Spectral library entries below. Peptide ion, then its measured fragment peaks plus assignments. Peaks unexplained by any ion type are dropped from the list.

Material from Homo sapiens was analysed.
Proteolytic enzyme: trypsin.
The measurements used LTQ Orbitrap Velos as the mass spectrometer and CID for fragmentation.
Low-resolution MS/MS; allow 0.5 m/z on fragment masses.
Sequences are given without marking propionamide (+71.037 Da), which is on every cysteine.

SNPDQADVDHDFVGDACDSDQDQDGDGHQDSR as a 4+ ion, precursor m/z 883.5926
833.5;98.63 b16-H2O++
838.0;6.18 y15++
925.0;8.55 y16++
960.6;6.11 y17++
973.9;5.26 y26+++
997.7;7.95 y27+++
1018.0;3.48 y18++
1046.6;14.56 y19++
1096.1;3.56 y20++
1105.2;8.26 y30-H2O+++ or y30-NH3+++
1111.0;100.00 y30+++
P(correct): 0.99